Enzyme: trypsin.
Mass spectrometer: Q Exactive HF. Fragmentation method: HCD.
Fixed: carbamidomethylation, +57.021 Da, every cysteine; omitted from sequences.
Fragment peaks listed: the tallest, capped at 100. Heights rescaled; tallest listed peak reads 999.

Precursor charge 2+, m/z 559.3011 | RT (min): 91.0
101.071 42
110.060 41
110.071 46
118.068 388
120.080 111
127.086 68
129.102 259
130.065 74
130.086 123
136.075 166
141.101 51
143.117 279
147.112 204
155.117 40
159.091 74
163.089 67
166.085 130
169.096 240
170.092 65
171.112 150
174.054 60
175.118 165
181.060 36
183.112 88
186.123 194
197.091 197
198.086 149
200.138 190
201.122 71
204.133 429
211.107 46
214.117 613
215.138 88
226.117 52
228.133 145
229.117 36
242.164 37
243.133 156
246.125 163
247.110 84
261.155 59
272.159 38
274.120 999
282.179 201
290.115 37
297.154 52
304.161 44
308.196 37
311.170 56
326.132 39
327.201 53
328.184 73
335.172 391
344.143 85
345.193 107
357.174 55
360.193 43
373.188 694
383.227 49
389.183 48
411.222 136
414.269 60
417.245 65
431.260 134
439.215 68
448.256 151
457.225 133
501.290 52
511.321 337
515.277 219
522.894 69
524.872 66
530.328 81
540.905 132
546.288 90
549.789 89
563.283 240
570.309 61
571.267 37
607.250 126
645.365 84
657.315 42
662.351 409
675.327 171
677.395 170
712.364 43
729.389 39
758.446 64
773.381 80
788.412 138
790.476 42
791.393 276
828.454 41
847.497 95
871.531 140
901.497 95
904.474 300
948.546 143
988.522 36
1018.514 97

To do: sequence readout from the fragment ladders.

With m/z 559.3011 and charge 2+, the precursor has a neutral mass of 1116.588 Da.

y ladder from the C-terminus, baseline water + proton = 19.018:
y1 147.112: +128.094 = K
y2 204.133: +57.021 = G
y3 335.172: +131.039 = M
y4 448.256: +113.084 = L/I
y5 563.283: +115.027 = D
y6 662.351: +99.068 = V
y7 791.393: +129.042 = E
y8 904.474: +113.081 = L/I
y9 1018.514: +114.040 = N
MH+ exceeds the last y ion by 99.08, corresponding to V

b ions in order from the N-terminus, measured from a proton (1.007):
b2 214.117: +213.110 = maybe G + R, or N + V; order not shown
b3 327.201: +113.084 = L/I

The peptide comes out as VNLEVDIMGK, calculated mass 1116.585 Da. Note that the steps do not separate L from I.

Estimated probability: 99%
Identified fragments:
b2: 214.117
y2: 204.133
y6: 662.351
y3: 335.172
y8: 904.474
y7: 791.393
y1-H2O: 129.102
y5: 563.283
y1: 147.112
b2-NH3: 197.091
a2: 186.123
y4: 448.256
internal LEVD: 457.225
y1-NH3: 130.086
y9: 1018.514
internal EVD: 344.143
y7-H2O: 773.381
internal VDI: 328.184
b4-NH3: 439.215
internal NLE: 357.174
b3: 327.201
internal EVD-H2O: 326.132